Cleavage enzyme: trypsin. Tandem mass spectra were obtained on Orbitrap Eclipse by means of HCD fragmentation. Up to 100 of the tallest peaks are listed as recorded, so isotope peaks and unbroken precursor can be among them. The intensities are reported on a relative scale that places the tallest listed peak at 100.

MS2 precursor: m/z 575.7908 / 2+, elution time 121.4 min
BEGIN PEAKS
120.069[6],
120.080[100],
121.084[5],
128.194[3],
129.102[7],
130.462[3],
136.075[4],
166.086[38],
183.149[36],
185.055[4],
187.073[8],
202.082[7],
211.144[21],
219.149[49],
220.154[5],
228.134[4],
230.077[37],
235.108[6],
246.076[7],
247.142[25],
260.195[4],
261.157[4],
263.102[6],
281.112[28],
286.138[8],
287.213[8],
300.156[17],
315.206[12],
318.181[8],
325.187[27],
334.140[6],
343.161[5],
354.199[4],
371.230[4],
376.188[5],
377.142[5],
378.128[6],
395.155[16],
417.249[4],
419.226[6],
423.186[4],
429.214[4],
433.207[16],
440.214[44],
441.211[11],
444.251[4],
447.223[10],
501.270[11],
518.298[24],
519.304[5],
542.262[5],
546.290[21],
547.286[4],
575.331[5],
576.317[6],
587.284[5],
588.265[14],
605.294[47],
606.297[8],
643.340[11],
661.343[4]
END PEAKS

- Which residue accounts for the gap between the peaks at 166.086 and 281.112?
  The observed gap, 115.026, agrees with the residue mass of aspartate (D), 115.027.

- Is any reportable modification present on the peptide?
  No modification to report.

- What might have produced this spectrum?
  1) FVEGLPINDF - 0.99

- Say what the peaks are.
  Imm-F at 120.080 | a2 at 219.149 | y5 at 605.294 | internal PIND at 440.214 | y1 at 166.086 | internal ND at 230.077 | internal LP-CO at 183.149 | y2 at 281.112 | internal PIN at 325.187 | b2 at 247.142 | a5 at 518.298 | b5 at 546.290 | internal LP at 211.144 | internal EGL at 300.156 | b4 at 433.207 | y3 at 395.155 | y5-NH3 at 588.265 | b6 at 643.340 | y5 M+1 at 606.297 | internal EG at 187.073 | internal VEG at 286.138 | internal ND-CO at 202.082 | y3-NH3 at 378.128 | y2-H2O at 263.102 | b3 at 376.188 | y5-H2O at 587.284 | y3-H2O at 377.142 | a2 M+1 at 220.154 | internal IND at 343.161 | Imm-F M+1 at 121.084 | a5 M+1 at 519.304 | internal IN at 228.134

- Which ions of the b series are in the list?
  b2, b3, b4, b5 and b6.

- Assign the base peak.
  The signal at m/z 120.080 corresponds to Imm-F, namely the immonium ion of phenylalanine.